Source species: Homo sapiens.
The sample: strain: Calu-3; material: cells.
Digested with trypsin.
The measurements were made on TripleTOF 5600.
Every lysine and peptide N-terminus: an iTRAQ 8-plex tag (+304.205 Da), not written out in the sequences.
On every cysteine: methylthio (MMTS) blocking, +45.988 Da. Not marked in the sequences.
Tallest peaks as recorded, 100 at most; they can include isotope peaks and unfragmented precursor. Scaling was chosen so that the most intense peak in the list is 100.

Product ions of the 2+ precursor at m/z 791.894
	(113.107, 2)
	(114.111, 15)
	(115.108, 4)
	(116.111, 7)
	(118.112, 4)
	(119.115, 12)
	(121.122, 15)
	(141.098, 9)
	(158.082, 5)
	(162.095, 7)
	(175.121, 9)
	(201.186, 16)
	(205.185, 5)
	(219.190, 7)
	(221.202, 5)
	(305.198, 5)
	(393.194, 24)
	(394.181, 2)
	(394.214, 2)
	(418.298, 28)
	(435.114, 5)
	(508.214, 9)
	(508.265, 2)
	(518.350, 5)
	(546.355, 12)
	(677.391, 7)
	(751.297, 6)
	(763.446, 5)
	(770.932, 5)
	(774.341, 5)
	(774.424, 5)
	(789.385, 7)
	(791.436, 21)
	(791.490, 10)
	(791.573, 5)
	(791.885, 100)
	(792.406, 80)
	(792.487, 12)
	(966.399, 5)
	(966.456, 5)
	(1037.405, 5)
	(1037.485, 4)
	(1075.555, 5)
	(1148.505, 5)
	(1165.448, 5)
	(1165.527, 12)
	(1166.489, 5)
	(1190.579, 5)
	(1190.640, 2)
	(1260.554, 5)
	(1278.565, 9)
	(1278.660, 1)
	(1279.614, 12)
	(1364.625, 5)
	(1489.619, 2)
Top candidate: IQASQQDDSMR (almost certain)
Elemental formula: C56[13C]7H107N20[15N]O24S; Intensity explained: 29%; Bonds covered: 7 of 10; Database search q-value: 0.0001; Species: Homo sapiens; Precursor neutral mass: 1581.773 Da; Residues the ladder does not order: S4-Q5, Q6-D7, S9-M10
Assignments: 113.107 is reporter ion, 114.111 is reporter ion, 115.108 is reporter ion, 116.111 is reporter ion, 118.112 is reporter ion, 119.115 is reporter ion, 121.122 is reporter ion, 175.121 is y1, 393.194 is y3, 418.298 is b1, 508.214 is y4, 518.350 is a2, 546.355 is b2, 751.297 is y6, 966.399 is y8, 1075.555 is b7, 1190.579 is b8